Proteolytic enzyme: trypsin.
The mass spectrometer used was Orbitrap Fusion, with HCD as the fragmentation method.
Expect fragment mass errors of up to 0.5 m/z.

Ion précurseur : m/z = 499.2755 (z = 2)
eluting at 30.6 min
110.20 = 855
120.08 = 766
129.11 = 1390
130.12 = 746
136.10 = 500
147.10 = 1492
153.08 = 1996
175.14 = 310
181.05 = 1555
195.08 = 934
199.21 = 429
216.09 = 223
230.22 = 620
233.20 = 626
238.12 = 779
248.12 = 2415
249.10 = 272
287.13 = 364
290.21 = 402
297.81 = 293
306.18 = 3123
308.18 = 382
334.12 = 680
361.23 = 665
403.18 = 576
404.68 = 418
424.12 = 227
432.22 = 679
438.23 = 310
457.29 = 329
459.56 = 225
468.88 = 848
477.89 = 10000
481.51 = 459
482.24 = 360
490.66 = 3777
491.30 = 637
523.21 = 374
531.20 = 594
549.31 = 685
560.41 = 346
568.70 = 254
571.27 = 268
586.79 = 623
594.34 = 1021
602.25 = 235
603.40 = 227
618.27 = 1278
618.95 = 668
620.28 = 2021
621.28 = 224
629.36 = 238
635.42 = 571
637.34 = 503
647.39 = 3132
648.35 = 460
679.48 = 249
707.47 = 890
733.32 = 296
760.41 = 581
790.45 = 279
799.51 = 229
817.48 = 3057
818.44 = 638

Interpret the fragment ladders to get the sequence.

Precursor at m/z 499.2755 and 2+, hence neutral mass 996.536 Da.

Stepping through the y ions from the C-terminus, beginning from water plus a proton (19.018):
y1 147.10: +128.08 = K/Q
y2 248.12: +101.02 = T
y3 361.23: +113.11 = L/I
y4 432.22: +70.99 = A
y5 560.41: +128.19 = K/Q
y6 647.39: +86.98 = S
y7 760.41: +113.02 = L/I
y8 817.48: +57.07 = G
The gap from the last y ion to the whole peptide (MH+) is 180.06, which corresponds to residues left unassigned

The b ladder begins at 1.007 (a proton) and is read from the N-terminus:
b ion 181.05: +180.04 = residues left unassigned
b ion 238.12: +57.07 = G
b ion 438.23: +200.11 = perhaps A + E, or L/I + S, or T + V (order unknown)
b ion 637.34: +199.11 = perhaps A + K/Q (order unknown)
Subtract the last b ion from the whole peptide (MH+, less water): 342.19 = perhaps R + W (order unknown)

What the steps support is (180.04 Da)GLS(K/Q)ALT(K/Q); they leave the rest open. Any L could be I.

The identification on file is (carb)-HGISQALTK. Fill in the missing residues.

180.04: (carb)-H, 180.065 by calculation
Its calculated mass is 996.535 Da, and the precursor gives 996.536.

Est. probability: 90%
Peaks accounted for: 490.66 p-18^2, 647.39 y6, 817.48 y8, 248.12 y2, 620.28 b6-17, 153.08 a1, 181.05 b1, 147.10 y1, 129.11 y1-18, 110.20 imm(H), 238.12 b2, 549.31 b5-17, 432.22 y4, 361.23 y3, 818.44 y8 isotope, 230.22 y2-18, 760.41 y7, 637.34 b6, 648.35 y6 isotope, 560.41 y5, 438.23 b4, 733.32 b7-17, 629.36 y6-18, 799.51 y8-18, 621.28 b6-17 isotope